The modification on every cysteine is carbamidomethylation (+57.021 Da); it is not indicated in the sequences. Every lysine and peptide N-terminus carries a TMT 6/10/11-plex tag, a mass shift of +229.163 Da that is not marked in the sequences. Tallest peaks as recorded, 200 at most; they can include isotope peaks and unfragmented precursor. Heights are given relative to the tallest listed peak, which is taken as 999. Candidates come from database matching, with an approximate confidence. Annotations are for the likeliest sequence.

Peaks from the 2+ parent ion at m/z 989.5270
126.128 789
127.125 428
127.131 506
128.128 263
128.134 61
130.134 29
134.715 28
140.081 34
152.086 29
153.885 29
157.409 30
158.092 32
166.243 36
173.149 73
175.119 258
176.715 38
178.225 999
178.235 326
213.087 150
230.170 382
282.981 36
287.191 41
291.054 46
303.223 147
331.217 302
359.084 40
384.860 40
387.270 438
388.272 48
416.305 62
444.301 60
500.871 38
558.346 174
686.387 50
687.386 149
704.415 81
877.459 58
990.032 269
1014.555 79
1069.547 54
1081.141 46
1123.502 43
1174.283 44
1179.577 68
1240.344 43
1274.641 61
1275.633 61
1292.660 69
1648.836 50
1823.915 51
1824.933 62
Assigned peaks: 175.119 y1 +R, 387.270 y3 +LV, 686.387 y6 +SPD, 1014.555 y9 +SQI, 331.217 b1 +T, 444.301 b2 +L, 558.346 b3 +N, 687.386 b4 +E, 877.459 b5 +W[Trp->Kynurenin], 1179.577 b8 +SSQ, 1292.660 b9 +I, 158.092 y1-NH3, 303.223 a1, 416.305 a2, 213.087 PD internal, 230.170 tag ion, 126.128 reporter ion, 127.125 reporter ion, 127.131 reporter ion, 128.128 reporter ion, 128.134 reporter ion, 130.134 reporter ion, 388.272 y3 isotope
Peptide candidates:
#1 TLNEW[Trp->Kynurenin]SSQISPDLVR - 90%
Elemental formula: C83[13C]4H141N22[15N]O29
Monoisotopic mass: 1977.0370 Da
Error: +1.2 ppm
Intensity explained: 63%
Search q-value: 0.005
From protein: Glutamate--cysteine ligase regulatory subunit (Gclm, P48508)
Protein positions: 50-64
Organism: Rattus norvegicus
Observed mass: 1977.039 Da

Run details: The sample analysed here came from Rattus norvegicus. Proteins were digested with trypsin. The instrument was Q Exactive, and the fragmentation method was HCD.